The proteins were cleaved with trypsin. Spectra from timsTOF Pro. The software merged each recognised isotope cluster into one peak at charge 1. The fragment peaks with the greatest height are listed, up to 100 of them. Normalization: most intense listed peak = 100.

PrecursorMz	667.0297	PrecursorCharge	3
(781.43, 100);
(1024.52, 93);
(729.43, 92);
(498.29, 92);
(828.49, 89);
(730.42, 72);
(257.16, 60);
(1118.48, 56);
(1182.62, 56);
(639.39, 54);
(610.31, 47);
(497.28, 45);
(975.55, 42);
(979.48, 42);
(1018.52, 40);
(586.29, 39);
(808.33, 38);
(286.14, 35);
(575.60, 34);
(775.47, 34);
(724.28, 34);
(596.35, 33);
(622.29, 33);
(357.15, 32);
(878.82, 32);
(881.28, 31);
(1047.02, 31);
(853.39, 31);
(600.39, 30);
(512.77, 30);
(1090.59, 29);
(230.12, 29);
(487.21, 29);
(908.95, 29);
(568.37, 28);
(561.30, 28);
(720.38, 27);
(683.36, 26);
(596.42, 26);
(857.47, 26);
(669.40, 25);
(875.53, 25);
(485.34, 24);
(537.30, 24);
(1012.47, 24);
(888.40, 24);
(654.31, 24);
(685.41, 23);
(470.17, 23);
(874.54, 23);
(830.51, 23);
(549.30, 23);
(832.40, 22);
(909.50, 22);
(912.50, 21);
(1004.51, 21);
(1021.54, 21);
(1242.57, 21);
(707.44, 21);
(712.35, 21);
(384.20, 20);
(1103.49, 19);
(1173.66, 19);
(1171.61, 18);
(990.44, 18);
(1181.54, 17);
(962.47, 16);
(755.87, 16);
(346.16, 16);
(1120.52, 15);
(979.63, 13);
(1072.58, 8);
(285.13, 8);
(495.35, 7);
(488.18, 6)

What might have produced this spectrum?
FHVLVANQDFVENVLVR, high, 99%

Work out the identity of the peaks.
257.16 y2-17
285.13 b2
384.20 b3
497.28 b4
512.77 b9^2+
586.29 b10^2+
596.35 b5
600.39 y5
729.43 y6
781.43 b7
828.49 y7
909.50 b8
975.55 y8
1024.52 b9
1072.58 y9-18
1090.59 y9
1171.61 b10